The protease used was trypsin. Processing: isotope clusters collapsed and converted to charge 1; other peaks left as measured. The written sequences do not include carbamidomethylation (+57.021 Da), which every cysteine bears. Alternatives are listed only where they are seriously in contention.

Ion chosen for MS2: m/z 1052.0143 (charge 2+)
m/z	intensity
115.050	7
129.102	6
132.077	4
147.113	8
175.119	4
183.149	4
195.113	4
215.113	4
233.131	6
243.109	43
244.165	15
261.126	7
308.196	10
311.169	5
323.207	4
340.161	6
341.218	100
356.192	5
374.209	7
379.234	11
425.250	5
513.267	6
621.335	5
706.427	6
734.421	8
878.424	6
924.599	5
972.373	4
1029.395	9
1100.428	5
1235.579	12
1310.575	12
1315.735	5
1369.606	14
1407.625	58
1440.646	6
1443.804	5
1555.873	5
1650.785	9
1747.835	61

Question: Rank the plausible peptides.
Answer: GGQLPPLAGPETDELDGDPPK
Confidence: 0.99

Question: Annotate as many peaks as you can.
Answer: y_1 = 147.113, y_2 = 244.165, y_3 = 341.218, y_5 = 513.267, y_13 = 1369.606, y_14 = 1440.646, y_16 = 1650.785, y_17 = 1747.835, b_2 = 115.050, b_3 = 243.109, b_4 = 356.192, b_8 = 734.421, y_1-H2O = 129.102, y_3-H2O = 323.207, a_3 = 215.113, a_8 = 706.427, PP internal = 195.113, LPP internal = 308.196, PPLA internal = 379.234

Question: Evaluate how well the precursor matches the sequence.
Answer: That is an error of -1.3 ppm, since the calculated m/z is 1052.0157.

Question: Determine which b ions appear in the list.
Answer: b2, b3, b4 and b8.